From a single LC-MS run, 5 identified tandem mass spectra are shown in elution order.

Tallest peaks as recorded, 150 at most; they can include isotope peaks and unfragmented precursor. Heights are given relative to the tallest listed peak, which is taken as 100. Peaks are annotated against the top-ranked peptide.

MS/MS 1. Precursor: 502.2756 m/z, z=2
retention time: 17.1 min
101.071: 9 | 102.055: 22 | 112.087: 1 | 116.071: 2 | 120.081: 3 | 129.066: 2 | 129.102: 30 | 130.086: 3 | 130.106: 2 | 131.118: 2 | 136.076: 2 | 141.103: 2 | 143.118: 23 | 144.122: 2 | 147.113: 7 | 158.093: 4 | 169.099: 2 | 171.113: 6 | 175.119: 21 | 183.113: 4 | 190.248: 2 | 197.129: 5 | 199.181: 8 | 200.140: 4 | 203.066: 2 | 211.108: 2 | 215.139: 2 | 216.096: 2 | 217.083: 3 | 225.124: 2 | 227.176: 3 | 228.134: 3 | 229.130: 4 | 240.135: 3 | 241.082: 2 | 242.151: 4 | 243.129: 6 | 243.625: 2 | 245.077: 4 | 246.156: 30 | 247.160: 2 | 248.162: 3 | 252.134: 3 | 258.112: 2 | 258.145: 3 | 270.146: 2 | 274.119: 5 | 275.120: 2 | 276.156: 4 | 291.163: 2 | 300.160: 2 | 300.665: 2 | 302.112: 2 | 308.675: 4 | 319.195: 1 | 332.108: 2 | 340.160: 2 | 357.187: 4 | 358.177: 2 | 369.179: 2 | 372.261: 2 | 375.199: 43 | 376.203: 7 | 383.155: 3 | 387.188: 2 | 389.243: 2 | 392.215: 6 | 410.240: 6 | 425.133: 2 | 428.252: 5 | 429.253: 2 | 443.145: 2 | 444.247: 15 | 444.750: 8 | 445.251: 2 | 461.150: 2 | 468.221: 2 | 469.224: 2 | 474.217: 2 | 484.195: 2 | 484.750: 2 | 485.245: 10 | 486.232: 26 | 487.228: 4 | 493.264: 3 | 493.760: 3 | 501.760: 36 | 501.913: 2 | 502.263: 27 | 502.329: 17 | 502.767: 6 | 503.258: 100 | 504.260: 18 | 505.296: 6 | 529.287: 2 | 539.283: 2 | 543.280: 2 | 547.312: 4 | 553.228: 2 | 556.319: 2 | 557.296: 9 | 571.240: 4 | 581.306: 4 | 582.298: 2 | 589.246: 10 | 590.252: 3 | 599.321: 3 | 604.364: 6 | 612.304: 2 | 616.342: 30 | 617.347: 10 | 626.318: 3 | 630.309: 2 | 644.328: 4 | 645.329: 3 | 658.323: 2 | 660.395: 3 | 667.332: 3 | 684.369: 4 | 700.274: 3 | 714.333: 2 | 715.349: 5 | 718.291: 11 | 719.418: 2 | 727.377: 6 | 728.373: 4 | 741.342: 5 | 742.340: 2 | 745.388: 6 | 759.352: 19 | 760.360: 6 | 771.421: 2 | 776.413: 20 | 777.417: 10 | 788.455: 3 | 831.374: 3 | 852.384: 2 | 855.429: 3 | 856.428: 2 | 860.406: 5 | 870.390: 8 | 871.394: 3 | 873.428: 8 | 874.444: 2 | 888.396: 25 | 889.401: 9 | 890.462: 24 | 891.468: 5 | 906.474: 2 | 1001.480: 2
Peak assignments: 147.113 (y1); 248.162 (y2); 547.312 (y5); 660.395 (y6); 788.455 (y7); 216.096 (b2); 129.102 (y1-H2O); 130.086 (y1-NH3); 493.760 (prec-NH3²⁺); 101.071 (imm Q); 130.106 (y1-H2O iso1)
Possible peptides:
1. TNQLDLATK	90%
Modifications: none | Calculated mass: 1002.5346 Da | Neutral mass: 1002.537 Da
Likely interfering peptide: GLKEESDELQEAR [z=3] - 171.113 (b2); 175.119 (y1); 246.156 (y2); 375.199 (y3); 428.252 (b4); 503.258 (y4); 557.296 (b5); 616.342 (y5); 644.328 (b6); 745.388 (y6); 759.352 (b7); 888.396 (b8); 1001.480 (b9)

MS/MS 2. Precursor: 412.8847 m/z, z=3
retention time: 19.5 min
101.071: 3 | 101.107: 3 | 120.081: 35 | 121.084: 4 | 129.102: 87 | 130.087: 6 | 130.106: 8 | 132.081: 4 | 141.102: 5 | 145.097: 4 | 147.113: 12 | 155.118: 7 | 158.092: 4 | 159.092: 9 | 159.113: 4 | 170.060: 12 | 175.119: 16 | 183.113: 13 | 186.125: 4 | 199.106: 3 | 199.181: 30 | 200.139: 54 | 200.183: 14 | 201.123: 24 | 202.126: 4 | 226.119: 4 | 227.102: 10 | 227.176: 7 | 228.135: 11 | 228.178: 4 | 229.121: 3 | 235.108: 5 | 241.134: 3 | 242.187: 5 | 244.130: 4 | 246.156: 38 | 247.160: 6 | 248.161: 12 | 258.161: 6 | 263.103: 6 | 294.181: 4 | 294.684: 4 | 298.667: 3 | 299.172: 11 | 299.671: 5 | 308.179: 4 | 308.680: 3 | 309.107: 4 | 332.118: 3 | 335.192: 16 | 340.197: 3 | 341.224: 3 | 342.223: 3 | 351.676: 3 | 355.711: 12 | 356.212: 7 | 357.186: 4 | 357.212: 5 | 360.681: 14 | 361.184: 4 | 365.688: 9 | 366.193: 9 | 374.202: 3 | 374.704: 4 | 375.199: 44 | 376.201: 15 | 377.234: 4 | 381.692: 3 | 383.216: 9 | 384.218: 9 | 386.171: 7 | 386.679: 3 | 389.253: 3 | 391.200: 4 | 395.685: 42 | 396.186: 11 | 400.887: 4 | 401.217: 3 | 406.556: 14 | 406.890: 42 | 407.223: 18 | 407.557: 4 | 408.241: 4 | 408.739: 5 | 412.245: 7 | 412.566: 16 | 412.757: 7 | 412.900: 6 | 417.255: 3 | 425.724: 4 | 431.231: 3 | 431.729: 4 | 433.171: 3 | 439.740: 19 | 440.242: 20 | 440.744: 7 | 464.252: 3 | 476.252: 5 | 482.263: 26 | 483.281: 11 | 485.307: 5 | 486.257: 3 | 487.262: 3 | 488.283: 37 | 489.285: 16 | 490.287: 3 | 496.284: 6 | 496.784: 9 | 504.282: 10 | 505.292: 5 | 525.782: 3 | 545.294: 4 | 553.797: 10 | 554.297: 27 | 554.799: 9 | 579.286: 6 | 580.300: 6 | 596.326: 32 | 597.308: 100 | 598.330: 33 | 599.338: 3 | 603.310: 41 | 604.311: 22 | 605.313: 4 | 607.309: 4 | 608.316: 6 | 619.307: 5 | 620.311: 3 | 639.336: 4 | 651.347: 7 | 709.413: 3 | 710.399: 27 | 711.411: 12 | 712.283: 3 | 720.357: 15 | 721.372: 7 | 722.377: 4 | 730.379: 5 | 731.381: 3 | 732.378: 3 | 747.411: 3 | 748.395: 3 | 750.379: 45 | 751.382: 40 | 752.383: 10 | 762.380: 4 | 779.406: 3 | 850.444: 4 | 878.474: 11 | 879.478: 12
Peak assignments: 147.113 (y1); 389.253 (y3); 504.282 (y4); 651.347 (y5); 779.406 (y6); 850.444 (y7); 425.724 (y7²⁺); 476.252 (y8²⁺); 525.782 (y9²⁺); 129.102 (y1-H2O); 130.087 (y1-NH3); 244.130 (y2-NH3); 762.380 (y6-NH3); 381.692 (y6-NH3²⁺); 258.161 (a2); 101.071 (imm Q); 101.107 (imm K); 120.081 (imm F); 159.092 (imm W); 121.084 (imm F iso1); 130.106 (y1-H2O iso1)
Possible peptides:
1. WVTAQFDKNK	90%
Modifications: none | Calculated mass: 1235.6299 Da | Neutral mass: 1235.632 Da

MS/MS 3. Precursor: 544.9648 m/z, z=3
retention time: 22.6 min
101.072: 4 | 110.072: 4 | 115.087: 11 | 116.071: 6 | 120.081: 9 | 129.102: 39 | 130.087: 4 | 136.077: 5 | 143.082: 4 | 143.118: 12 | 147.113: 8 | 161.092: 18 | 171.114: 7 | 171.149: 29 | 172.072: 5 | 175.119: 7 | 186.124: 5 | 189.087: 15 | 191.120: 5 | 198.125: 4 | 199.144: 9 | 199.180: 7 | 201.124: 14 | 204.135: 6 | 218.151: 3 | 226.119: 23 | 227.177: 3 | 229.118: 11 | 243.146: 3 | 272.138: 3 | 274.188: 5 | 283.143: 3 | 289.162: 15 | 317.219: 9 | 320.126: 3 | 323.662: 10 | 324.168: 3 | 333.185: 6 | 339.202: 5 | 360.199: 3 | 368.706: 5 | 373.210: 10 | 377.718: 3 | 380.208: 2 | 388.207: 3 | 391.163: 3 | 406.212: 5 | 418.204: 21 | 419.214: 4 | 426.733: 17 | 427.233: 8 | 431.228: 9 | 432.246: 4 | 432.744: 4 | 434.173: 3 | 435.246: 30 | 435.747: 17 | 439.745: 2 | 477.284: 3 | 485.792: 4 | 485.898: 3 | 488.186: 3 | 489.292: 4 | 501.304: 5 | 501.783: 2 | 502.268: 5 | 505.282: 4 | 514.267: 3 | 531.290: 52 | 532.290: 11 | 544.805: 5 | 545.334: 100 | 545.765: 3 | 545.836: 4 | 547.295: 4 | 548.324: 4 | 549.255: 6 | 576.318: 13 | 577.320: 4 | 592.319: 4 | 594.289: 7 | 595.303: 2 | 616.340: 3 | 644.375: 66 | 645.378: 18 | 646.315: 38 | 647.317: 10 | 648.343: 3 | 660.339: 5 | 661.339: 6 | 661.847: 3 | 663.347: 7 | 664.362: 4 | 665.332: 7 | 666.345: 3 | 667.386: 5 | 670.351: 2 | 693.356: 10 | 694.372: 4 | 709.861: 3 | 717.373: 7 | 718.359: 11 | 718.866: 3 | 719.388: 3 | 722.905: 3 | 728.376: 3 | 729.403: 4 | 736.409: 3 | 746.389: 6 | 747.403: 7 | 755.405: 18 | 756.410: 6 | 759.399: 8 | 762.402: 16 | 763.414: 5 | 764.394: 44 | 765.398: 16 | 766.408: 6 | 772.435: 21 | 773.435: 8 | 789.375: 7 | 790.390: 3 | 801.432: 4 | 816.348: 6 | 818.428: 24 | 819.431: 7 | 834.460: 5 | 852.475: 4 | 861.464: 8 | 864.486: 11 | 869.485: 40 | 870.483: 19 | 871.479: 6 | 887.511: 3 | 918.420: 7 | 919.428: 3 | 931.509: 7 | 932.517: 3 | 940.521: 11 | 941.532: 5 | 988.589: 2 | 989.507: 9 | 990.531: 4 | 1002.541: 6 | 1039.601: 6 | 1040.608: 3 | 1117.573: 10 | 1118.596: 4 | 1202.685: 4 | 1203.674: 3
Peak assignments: 175.119 (y1); 289.162 (y2); 418.204 (y3); 531.290 (y4); 644.375 (y5); 772.435 (y6); 869.485 (y7); 435.246 (y7²⁺); 940.521 (y8); 1039.601 (y9); 722.905 (y13²⁺); 189.087 (b2); 431.228 (b5); 594.289 (b6); 693.356 (b7); 764.394 (b8); 989.507 (b10); 272.138 (y2-NH3); 514.267 (y4-NH3); 755.405 (y6-NH3); 377.718 (y6-H2O²⁺); 426.733 (y7-NH3²⁺); 746.389 (b8-H2O); 161.092 (a2); 143.118 (int(VA-CO)); 171.114 (int(VA)); 186.124 (int(GK)); 198.125 (int(PQ-CO)); 199.180 (int(LL-CO)); 226.119 (int(PQ)); 227.177 (int(LL)); 243.146 (int(GGK)); 339.202 (int(PQL)); 406.212 (int(GGKY)); 101.072 (imm Q); 136.077 (imm Y); 427.233 (y7-NH3²⁺ iso1); 435.747 (y7²⁺ iso1); 532.290 (y4 iso1); 645.378 (y5 iso1); 756.410 (y6-NH3 iso1); 765.398 (b8 iso1); 766.408 (b8 iso2); 773.435 (y6 iso1); 870.483 (y7 iso1); 871.479 (y7 iso2); 941.532 (y8 iso1); 1040.608 (y9 iso1)
Possible peptides:
1. TSGGKYVAPQLLENR	99%
Modifications: none | Calculated mass: 1631.8631 Da | Neutral mass: 1631.873 Da
Likely interfering peptide: VVNGFDAITTDKPEK [z=3] - 147.113 (y1); 199.144 (b2); 373.210 (y3); 501.304 (y4); 818.428 (y7); 931.509 (y8); 1117.573 (y10)

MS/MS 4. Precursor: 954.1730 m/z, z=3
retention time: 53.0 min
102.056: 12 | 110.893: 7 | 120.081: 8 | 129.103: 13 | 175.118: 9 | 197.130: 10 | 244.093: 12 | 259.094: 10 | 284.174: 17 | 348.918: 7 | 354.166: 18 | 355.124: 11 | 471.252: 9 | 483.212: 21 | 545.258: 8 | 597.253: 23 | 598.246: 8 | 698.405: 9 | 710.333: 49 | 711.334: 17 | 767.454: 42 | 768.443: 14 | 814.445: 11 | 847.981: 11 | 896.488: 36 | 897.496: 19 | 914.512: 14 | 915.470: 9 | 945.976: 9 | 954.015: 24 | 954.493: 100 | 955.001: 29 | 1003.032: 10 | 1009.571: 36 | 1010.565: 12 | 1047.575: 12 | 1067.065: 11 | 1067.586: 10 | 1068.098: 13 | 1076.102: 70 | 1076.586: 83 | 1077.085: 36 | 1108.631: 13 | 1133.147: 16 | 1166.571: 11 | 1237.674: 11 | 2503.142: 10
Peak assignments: 284.174 (y2); 767.454 (y7); 896.488 (y8); 1009.571 (y9); 1108.631 (y10); 1237.674 (y11); 847.981 (y15²⁺); 1047.575 (y19²⁺); 1076.102 (y20²⁺); 354.166 (b3); 483.212 (b4); 597.253 (b5); 710.333 (b6); 1166.571 (b11); 129.103 (y1-H2O); 1067.065 (y20-H2O²⁺); 1067.586 (y20-NH3²⁺); 197.130 (a2); 244.093 (int(EN)); 259.094 (int(EE)); 102.056 (imm E); 711.334 (b6 iso1); 897.496 (y8 iso1)
Possible peptides:
1. (pyro)-QLEENIGSVNVKLTDEVLEGIEAIHK	90%
Modifications: cyclisation to pyroglutamate on the N-terminus | Calculated mass: 2859.4866 Da | Neutral mass: 2859.497 Da

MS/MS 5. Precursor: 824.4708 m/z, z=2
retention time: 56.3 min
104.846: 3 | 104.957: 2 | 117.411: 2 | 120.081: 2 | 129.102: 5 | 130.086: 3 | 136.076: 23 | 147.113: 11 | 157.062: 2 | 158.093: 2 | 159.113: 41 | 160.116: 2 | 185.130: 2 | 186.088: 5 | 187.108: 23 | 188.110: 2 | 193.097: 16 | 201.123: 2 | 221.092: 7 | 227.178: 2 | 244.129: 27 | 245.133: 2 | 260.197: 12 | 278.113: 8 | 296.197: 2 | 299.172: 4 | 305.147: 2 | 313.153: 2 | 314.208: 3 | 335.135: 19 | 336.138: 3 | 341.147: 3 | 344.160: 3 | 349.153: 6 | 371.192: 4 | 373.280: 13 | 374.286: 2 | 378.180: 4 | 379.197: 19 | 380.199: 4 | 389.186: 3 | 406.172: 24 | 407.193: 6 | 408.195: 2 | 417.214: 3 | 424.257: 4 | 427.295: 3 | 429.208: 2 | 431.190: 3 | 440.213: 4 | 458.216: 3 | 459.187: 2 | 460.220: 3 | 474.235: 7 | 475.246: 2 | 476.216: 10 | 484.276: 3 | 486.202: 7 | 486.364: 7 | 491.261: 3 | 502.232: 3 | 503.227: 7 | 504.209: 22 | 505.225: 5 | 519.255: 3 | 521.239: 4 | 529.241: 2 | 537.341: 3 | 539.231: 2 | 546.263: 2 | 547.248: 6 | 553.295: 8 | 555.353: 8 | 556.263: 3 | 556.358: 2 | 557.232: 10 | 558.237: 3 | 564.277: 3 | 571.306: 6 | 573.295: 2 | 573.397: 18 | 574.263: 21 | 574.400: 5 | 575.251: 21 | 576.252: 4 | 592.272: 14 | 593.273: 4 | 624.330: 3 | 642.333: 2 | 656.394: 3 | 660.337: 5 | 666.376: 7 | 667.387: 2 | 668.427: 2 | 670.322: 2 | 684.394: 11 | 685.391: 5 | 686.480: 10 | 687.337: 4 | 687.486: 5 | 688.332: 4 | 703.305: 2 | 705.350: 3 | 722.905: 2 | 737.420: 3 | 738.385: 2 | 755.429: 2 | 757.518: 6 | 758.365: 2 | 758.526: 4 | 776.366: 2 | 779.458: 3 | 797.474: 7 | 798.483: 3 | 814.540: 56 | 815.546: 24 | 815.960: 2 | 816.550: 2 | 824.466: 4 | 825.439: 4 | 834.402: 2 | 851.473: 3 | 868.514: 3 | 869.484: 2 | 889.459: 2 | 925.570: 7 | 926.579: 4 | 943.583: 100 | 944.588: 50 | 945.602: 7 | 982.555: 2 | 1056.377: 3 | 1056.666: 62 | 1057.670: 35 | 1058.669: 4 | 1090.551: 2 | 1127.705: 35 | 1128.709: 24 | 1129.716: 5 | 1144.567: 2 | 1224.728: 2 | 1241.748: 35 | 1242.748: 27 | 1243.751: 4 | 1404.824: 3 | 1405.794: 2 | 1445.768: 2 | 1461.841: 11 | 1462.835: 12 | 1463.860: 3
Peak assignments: 147.113 (y1); 260.197 (y2); 373.280 (y3); 486.364 (y4); 573.397 (y5); 686.480 (y6); 757.518 (y7); 814.540 (y8); 943.583 (y9); 1056.666 (y10); 1127.705 (y11); 1241.748 (y12); 1461.841 (y14); 187.108 (b2); 244.129 (b3); 407.193 (b4); 521.239 (b5); 592.272 (b6); 705.350 (b7); 834.402 (b8); 129.102 (y1-H2O); 130.086 (y1-NH3); 925.570 (y9-H2O); 555.353 (y11-H2O²⁺); 1224.728 (y12-NH3); 722.905 (y14-NH3²⁺); 389.186 (b4-H2O); 503.227 (b5-H2O); 504.209 (b5-NH3); 574.263 (b6-H2O); 575.251 (b6-NH3); 688.332 (b7-NH3); 1144.567 (b12-H2O); 159.113 (a2); 379.197 (a4); 564.277 (a6); 815.960 (prec-NH3²⁺); 824.466 (prec²⁺); 158.093 (int(NA-CO)); 185.130 (int(AI)); 186.088 (int(NA)); 193.097 (int(GY-CO)); 201.123 (int(IS)); 221.092 (int(GY)); 227.178 (int(LL)); 278.113 (int(YN)); 296.197 (int(ISL-H2O)); 299.172 (int(NAI)); 314.208 (int(ISL)); 335.135 (int(GYN)); 349.153 (int(YNA)); 371.192 (int(AIEG)); 406.172 (int(GYNA)); 427.295 (int(ISLL)); 136.076 (imm Y); 160.116 (a2 iso1); 188.110 (b2 iso1); 245.133 (b3 iso1); 336.138 (int(GYN) iso1); 374.286 (y3 iso1); 380.199 (a4 iso1); 408.195 (b4 iso1); 574.400 (y5 iso1); 576.252 (b6-NH3 iso1); 593.273 (b6 iso1); 687.486 (y6 iso1); 758.526 (y7 iso1); 815.546 (y8 iso1); 816.550 (y8 iso2); 926.579 (y9-H2O iso1); 944.588 (y9 iso1); 1057.670 (y10 iso1); 1058.669 (y10 iso2); 1128.709 (y11 iso1); 1129.716 (y11 iso2); 1242.748 (y12 iso1); 1243.751 (y12 iso2); 1462.835 (y14 iso1)
Possible peptides:
1. SVGYNAIEGAISLLIK	99%
Modifications: none | Calculated mass: 1646.9243 Da | Neutral mass: 1646.927 Da

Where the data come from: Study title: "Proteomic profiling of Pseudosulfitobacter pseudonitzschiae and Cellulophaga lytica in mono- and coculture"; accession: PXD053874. Organisms in this study: Cellulophaga lytica and Pseudosulfitobacter pseudonitzschiae. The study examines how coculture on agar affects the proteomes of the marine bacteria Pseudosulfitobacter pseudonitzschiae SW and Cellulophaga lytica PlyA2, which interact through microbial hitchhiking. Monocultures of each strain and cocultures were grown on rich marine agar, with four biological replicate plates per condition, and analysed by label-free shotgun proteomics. The sample: material: cells from agar colonies; medium: RMAR agar (1.2% agar). The sample was digested using trypsin. These are HCD spectra acquired on Orbitrap Exploris 480.